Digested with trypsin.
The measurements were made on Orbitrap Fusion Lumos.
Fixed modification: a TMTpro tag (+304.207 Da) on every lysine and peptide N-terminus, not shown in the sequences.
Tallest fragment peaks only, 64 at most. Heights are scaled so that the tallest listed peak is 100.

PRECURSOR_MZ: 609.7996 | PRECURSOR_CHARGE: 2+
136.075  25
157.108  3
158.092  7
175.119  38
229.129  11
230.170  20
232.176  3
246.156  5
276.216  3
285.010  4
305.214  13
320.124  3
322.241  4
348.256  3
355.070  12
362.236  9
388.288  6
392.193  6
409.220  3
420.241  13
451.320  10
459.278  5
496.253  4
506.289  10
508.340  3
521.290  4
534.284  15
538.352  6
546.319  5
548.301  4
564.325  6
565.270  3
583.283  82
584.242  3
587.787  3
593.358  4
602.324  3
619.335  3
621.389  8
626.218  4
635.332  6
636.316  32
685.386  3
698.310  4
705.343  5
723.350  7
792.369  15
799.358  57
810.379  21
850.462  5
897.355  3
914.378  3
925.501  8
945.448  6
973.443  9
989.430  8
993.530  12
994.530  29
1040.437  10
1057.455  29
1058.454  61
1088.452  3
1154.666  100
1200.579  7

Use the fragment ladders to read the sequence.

Converting the precursor at m/z 609.7996 (2+) to neutral mass gives 1217.585 Da.

y ladder as read from the C-terminus, with water plus a proton (19.018) as the base:
y1 175.119: +156.101 = R
y2 246.156: +71.037 = A
y3 409.220: +163.064 = Y
y4 496.253: +87.033 = S
y5 583.283: +87.030 = S
y6 698.310: +115.027 = D
y7 799.358: +101.048 = T
Remaining mass between the last y ion and MH+: 419.23 = D with the terminal +304.21

The b series is read from the N-terminus and starts from a proton (1.007):
b1 420.241: +419.234 = D with the terminal +304.21
b2 521.290: +101.049 = T
b3 636.316: +115.026 = D
b4 723.350: +87.034 = S
b5 810.379: +87.029 = S
b6 973.443: +163.064 = Y
From the last b ion to the whole peptide (MH+ - H2O): 227.14 = tentatively A + R, or L/I + N, or Q + V, order unknown

So the match is DTDSSYAR, and its mass works out to 1217.585 Da.

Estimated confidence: 0.99
Peak labels: 136.075 immonium Y | 157.108 y1-H2O | 158.092 y1-NH3 | 175.119 y1 | 229.129 y2-NH3 | 246.156 y2 | 305.214 whole tag | 392.193 y3-NH3 | 409.220 y3 | 420.241 b1 | 496.253 y4 | 521.290 b2 | 565.270 y5-H2O | 583.283 y5 | 636.316 b3 | 698.310 y6 | 705.343 b4-H2O | 723.350 b4 | 792.369 b5-H2O | 799.358 y7 | 810.379 b5 | 945.448 a6 | 973.443 b6